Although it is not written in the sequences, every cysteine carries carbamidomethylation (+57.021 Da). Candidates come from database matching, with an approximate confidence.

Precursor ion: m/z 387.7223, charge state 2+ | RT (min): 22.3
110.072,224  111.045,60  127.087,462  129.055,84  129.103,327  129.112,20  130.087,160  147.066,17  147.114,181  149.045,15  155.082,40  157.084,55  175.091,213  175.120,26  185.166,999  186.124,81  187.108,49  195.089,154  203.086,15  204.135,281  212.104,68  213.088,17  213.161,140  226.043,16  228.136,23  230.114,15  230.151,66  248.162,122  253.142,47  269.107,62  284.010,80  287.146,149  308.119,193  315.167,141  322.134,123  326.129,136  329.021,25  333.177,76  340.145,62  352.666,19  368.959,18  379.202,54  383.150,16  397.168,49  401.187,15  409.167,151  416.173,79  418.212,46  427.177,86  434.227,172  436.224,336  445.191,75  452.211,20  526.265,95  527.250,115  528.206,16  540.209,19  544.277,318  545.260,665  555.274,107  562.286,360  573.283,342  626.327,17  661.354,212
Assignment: LVQTEGK
Estimated confidence: secure, 99%
PTMs: none
Formula: C33H59N9O12
Precursor error: +2.2 ppm
Backbone bonds with an ion: 6 of 6
From protein: Probable bifunctional dTTP/UTP pyrophosphatase/methyltransferase protein (ASMTL, O95671)
Taxon: Homo sapiens
Precursor neutral mass: 773.430 Da
Peak labels:
- 185.17: a2
- 545.26: y5-NH3
- 562.29: y5
- 129.10: y1-H2O
- 544.28: y5-H2O
- 204.14: y2
- 661.35: y6
- 147.11: y1
- 434.23: y4
- 130.09: y1-NH3
- 315.17: y3-H2O
- 213.16: b2
- 186.12: y2-H2O
- 333.18: y3
- 212.10: int. QT-H2O
- 187.11: y2-NH3
- 228.14: int. VQ
- 230.11: int. QT
Another precursor seems to contribute: AMHGMTK, 2+, precursor 388.18. Ions: b2 203.09, y2 248.16, b3 340.15, y3 379.20, b4 397.17, y4 436.22, b5 528.21, y5 573.28

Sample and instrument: This one is from Homo sapiens. Precursors were fragmented using HCD.